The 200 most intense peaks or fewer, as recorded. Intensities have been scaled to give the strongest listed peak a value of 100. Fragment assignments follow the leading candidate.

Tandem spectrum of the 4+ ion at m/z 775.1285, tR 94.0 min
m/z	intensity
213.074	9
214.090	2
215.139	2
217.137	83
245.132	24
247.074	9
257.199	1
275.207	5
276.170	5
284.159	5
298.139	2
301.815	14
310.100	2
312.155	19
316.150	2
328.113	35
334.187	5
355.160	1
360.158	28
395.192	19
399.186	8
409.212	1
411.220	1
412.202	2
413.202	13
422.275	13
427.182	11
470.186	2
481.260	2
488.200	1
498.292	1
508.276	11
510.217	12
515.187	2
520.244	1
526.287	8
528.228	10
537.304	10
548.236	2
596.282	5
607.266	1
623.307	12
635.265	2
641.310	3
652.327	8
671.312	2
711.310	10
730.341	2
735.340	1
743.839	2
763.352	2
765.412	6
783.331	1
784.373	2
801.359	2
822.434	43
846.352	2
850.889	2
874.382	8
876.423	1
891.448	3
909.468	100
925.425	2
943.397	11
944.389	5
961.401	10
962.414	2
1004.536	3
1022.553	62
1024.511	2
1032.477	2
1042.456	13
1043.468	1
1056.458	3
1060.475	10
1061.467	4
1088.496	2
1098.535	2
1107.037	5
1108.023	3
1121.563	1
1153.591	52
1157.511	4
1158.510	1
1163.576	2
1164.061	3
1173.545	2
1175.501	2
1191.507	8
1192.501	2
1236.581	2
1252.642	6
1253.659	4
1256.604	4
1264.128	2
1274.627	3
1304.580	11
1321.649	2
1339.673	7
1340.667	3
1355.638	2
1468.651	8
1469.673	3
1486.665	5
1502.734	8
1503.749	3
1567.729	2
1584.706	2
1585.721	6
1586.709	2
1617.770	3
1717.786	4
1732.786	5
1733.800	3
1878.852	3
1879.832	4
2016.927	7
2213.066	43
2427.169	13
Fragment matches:
| m/z | ion |
|---|---|
| 275.207 | y2 +KK |
| 422.275 | y3 +F |
| 537.304 | y4 +D |
| 652.327 | y5 +D |
| 765.412 | y6 +L |
| 822.434 | y7 +G |
| 909.468 | y8 +S |
| 1022.553 | y9 +L |
| 1153.591 | y10 +M |
| 1252.642 | y11 +V |
| 1339.673 | y12 +S |
| 1502.734 | y13 +Y |
| 1617.770 | y14 +D |
| 1732.786 | y15 +D |
| 2016.927 | y17 +HF |
| 2213.066 | y19 +PV |
| 1107.037 | y19(2+) |
| 1163.576 | y20(2+) +I |
| 2427.169 | y21 +T |
| 245.132 | b2 +LM |
| 360.158 | b3 +D |
| 671.312 | b6 +PDV |
| 891.448 | y8-H2O |
| 1004.536 | y9-H2O |
| 1098.535 | y19-NH3(2+) |
| 217.137 | a2 |
| 215.139 | int(TI) |
| 247.074 | int(MD) |
| 276.170 | int(FK) |
| 298.139 | int(DVT-H2O) |
| 312.155 | int(PDV) |
| 316.150 | int(DVT) |
| 328.113 | int(DPD) |
| 334.187 | int(PVH) |
| 413.202 | int(PDVT) |
| 427.182 | int(DPDV) |
| 515.187 | int(HFDD) |
| 526.287 | int(PDVTI) |
| 596.282 | int(PVHFD) |
| 711.310 | int(PVHFDD) |
| 1340.667 | y12 isotope |
| 1503.749 | y13 isotope |
| 1733.800 | y15 isotope |
Match: LMDPDVTIPVHFDDYSVMLSGLDDFKK
Est. probability: 99%
Modified residues: none; Molecular formula: C140H213N31O44S2; Calculated monoisotopic mass: 3096.4824 Da; Share of listed intensity explained: 69%; Backbone bonds with an ion: 20 of 26; Observed mass: 3096.485 Da

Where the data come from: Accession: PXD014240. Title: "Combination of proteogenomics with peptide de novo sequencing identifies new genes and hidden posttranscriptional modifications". The sample was sourced from Sordaria macrospora. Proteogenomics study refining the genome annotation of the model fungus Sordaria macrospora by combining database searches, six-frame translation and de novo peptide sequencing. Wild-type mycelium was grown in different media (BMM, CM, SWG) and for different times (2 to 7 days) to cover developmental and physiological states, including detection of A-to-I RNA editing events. Experimental condition: strain: R19027 (wild type); genotype: wild type; genome: PRJNA391581; material: mycelium; time: 7 days; medium: BMM liquid medium; method: trypsin digestion, pH 8. Proteins were cut into peptides with trypsin.